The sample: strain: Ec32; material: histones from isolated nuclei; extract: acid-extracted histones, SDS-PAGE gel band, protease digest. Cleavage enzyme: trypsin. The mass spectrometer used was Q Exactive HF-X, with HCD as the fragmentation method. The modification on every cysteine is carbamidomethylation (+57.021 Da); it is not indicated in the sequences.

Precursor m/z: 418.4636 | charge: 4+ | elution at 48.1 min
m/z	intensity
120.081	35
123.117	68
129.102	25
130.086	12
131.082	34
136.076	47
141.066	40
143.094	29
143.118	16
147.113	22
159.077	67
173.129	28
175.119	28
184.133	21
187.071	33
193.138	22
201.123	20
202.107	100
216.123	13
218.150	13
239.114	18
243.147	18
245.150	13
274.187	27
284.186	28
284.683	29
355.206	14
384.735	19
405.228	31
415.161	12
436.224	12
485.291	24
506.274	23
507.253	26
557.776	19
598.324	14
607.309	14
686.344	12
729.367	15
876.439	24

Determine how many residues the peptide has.
It contains 16 residues.

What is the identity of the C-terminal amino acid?
The residue is lysine (K).

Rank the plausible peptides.
* GEISAVTHFMTAAHAK, almost certain

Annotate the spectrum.
120.081 → imm F
129.102 → y1-H2O
130.086 → y1-NH3
147.113 → y1
159.077 → a2
187.071 → b2
201.123 → y2-NH3
218.150 → y2
355.206 → y3
507.253 → y9++
557.776 → y10++
598.324 → y6
607.309 → y11++
686.344 → y13++
729.367 → y7
876.439 → y8

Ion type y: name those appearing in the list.
y1, y2, y3, y6, y7, y8, y9, y10, y11 and y13.

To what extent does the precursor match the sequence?
theoretical_mz=418.4634; error=+0.4 ppm.

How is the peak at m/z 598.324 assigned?
The ion at m/z 598.324 is y6, corresponding to the last 6 residues (TAAHAK), charge 1+.

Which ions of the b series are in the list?
b2.